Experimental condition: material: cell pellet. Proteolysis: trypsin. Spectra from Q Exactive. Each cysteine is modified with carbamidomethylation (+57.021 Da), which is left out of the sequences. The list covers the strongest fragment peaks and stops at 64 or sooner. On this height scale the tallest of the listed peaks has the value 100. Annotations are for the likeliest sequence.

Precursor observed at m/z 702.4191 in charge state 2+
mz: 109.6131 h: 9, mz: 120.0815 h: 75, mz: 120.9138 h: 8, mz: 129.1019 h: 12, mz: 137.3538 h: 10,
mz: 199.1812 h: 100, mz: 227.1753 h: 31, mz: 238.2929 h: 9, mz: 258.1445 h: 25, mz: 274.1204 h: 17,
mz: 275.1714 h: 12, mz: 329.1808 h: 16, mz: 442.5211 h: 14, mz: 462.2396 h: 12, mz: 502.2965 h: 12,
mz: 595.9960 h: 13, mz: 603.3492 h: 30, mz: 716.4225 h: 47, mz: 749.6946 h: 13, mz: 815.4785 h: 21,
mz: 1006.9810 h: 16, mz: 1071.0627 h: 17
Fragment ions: 275.1714 (y2 +QK), 502.2965 (y5 +GGI), 603.3492 (y6 +T), 716.4225 (y7 +I), 227.1753 (b2 +IL), 129.1019 (y1-H2O), 258.1445 (y2-NH3), 199.1812 (a2), 329.1808 (int. ITGG), 120.0815 (imm(F))
ID: ILFGSAVITGGIQK, 0.90
Modifications: none
Monoisotopic mass: 1402.8184 Da
Error: +3.7 ppm
Share of listed intensity explained: 69%
Backbone bonds with an ion: 5 of 13
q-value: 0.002
Observed mass: 1402.824 Da